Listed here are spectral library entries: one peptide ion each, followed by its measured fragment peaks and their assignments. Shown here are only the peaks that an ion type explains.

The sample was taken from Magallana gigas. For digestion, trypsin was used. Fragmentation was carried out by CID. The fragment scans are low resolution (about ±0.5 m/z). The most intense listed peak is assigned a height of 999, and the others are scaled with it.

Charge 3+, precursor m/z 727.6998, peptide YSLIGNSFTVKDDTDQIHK
346.2 63 b3-18
364.0 24 b3
449.3 30 a4
644.7 177 y17(3+)
715.0 22 y12-18(2+)
767.5 22 y13(2+)
824.5 52 y14(2+)
844.3 90 y15-18(2+) or y15-17(2+)
853.2 999 y15(2+)
909.8 494 y16(2+)
966.1 182 y17(2+)
1018.2 36 b18(2+)
Posterior probability: 0.99

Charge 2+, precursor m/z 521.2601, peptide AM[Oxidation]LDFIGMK
218.9 148 b2
332.1 90 b3
335.2 113 y3
485.7 209 y8(2+)
512.5 213 parent-18(2+)
594.4 47 b5
595.4 86 y5
707.3 74 b6
710.3 326 y6
823.5 999 y7
895.4 62 b8
Posterior probability: 0.99

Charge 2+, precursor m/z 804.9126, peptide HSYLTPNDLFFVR
370.2 28 b3-18
388.1 51 b3
501.2 85 b4
584.4 132 b5-18
602.4 118 b5 or y10-18(2+)
681.4 202 y5
682.4 35 y5 isotope
795.9 999 parent-18(2+)
910.4 88 y7 or b8-18
928.4 103 b8
1007.6 526 y8
1008.6 142 y8 isotope
1013.5 26 a9
1108.6 356 y9
1109.7 81 y9 isotope
1221.6 181 y10
1222.7 72 y10 isotope
1384.7 277 y11
1385.7 96 y11 isotope
1471.7 67 y12
Posterior probability: 0.99

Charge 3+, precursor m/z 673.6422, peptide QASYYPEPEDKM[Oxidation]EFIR
433.0 94 b4-17
478.0 81 y7(2+)
591.1 483 y9(2+) or b10(2+)
595.4 80 b5-18
596.2 96 b5-17
597.1 36 b5-17 isotope
704.1 999 y11(2+)
785.8 469 y12(2+)
821.3 170 b7-18 or y6-18
910.8 336 y14(2+)
1047.5 25 b9-18
Posterior probability: 0.99

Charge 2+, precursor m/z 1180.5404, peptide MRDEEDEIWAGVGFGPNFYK
661.4 139 b5
668.4 97 y5
725.5 225 y6
776.4 999 b6
777.4 219 b6 isotope
872.5 104 y7
905.4 329 b7
906.4 117 b7 isotope
929.5 682 y8
930.5 250 y8 isotope
1018.4 540 b8
1019.5 169 b8 isotope
1085.5 437 y10
1086.6 204 y10 isotope
1107.7 96 b19(2+)
1156.6 370 y11
1157.5 186 y11 isotope
1204.5 327 b9
1205.6 130 b9 isotope
1275.5 607 b10
1276.5 239 b10 isotope
1332.5 169 b11
1342.6 439 y12
1343.7 233 y12 isotope
1431.6 821 b12
1432.7 493 b12 isotope
1455.7 124 y13
1456.6 85 y13 isotope
1488.6 146 b13
1584.7 467 y14
1585.7 363 y14 isotope
1635.7 352 b14
1636.7 253 b14 isotope
1692.7 135 b15
1693.7 103 b15 isotope
1699.7 84 y15
Posterior probability: 0.99